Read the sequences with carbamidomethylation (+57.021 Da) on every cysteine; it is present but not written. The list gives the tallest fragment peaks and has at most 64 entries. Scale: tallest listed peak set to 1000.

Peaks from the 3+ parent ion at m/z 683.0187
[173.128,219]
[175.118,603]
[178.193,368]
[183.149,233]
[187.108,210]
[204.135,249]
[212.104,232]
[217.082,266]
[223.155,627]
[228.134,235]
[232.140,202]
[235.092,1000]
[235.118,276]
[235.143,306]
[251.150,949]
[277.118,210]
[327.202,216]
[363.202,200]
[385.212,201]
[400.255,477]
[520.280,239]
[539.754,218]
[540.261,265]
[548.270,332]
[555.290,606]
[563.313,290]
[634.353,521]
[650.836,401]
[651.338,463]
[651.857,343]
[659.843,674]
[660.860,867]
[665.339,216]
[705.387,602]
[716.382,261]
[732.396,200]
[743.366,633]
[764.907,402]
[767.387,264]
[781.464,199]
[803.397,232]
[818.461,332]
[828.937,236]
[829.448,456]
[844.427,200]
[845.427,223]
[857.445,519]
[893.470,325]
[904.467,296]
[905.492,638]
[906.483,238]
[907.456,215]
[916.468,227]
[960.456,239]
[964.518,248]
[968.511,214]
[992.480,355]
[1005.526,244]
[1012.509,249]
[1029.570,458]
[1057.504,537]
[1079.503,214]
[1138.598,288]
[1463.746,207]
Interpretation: HLTAETPRPEVSPLQGVSE
Assignment confidence: strong
Alternative assignments: nothing close
Modified residues: none | Elemental formula: C88H143N25O31 | Error: -1.9 ppm | Cleavages seen: 7 of 18 | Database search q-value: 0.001 | Stretches of unproven order: H1-L2, T3-R8, P9-S12, P13-L14, S18-E19
Fragment matches:
217.082 y2-H2O
223.155 a2
235.092 y2
251.150 b2
650.836 b12-H2O++
651.338 b12-H2O++ isotope
659.843 b12++
764.907 b14++
828.937 b15++
857.445 b16++
906.483 b8
Probable second peptide in the scan: LRETQDPTAQSLAASLSTR [z=3] - y1 175.118, y5 563.313, y6 634.353, y7 705.387, b6 743.366, b9 1012.509

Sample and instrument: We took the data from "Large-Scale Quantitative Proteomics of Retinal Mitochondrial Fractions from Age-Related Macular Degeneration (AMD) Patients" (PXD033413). Sample species: Homo sapiens. Recorded for this sample: material: retinal pigment epithelium, organelle-enriched fraction; clinical group: no AMD (Minnesota Grading System stage 1). Proteins were cut into peptides with trypsin. Mass spectrometer used: Orbitrap Fusion Lumos.